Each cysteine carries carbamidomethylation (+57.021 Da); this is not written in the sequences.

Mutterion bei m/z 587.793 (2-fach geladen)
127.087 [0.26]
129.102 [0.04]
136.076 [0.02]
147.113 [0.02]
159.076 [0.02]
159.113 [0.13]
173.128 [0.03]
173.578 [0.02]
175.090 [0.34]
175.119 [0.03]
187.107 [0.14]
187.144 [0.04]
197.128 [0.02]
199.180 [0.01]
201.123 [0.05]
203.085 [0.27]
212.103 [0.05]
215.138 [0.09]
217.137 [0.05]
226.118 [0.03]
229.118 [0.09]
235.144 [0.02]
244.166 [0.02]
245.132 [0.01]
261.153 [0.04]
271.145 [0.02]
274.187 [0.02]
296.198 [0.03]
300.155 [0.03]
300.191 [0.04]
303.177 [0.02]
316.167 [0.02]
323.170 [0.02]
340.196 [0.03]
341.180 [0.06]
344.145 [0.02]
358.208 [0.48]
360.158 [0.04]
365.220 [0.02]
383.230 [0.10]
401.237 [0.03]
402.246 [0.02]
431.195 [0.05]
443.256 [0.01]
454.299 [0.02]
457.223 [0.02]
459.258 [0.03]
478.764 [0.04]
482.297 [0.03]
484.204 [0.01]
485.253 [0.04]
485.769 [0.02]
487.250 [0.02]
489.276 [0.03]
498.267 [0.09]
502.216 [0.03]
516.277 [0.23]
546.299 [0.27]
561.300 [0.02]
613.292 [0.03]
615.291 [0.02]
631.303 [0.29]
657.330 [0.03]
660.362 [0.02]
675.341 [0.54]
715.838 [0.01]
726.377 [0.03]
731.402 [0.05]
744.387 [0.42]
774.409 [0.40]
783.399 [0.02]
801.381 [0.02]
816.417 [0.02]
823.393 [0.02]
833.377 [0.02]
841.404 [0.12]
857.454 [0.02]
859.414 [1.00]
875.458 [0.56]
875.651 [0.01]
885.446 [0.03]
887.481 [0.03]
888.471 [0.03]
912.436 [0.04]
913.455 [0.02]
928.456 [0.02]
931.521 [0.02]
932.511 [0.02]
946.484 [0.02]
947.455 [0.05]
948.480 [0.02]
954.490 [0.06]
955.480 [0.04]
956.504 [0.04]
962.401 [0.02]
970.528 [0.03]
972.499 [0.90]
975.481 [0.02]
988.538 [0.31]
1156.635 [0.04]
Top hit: AMLDLDGTPNK - tentative; alternatively AMIDLDGTPNK - tentative
Precursor neutral mass: 1173.571 Da
Fragment annotation (best match): 129.10 is y1-H2O+, 147.11 is y1+, 159.08 is int GT, 175.09 is a2+, 201.12 is int LD-CO, 203.09 is b2+, 212.10 is int PN, 217.14 is int ML-CO, 229.12 is int LD, 245.13 is int ML, 261.15 is y2+, 316.17 is b3+, 340.20 is y3-H2O+, 341.18 is y3-NH3+, 344.15 is int DLD, 358.21 is y3+, 360.16 is int MLD, 431.20 is b4+, 459.26 is y4+, 498.27 is y5-H2O+, 516.28 is y5+, 613.29 is y6-H2O+, 631.30 is y6+, 726.38 is y7-H2O+, 744.39 is y7+, 841.40 is y8-H2O+, 859.41 is y8+, 954.49 is y9-H2O+, 955.48 is y9-NH3+, 972.50 is y9+

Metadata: Source species: Schaalia odontolytica. Cells grown 24 h in BHI; SDS boiling, freeze-thaw and washes to purify cell walls; mutanolysin release of cell wall proteins; FASP trypsin digestion; C18 cleanup; nanoLC-MS/MS on Orbitrap Fusion. Sample details: material: cell wall; medium: brain heart infusion (BHI) broth; time: 24 h growth; extract: mutanolysin-released cell wall proteins. Proteins were cut into peptides with trypsin. For these measurements the instrument was Orbitrap Fusion.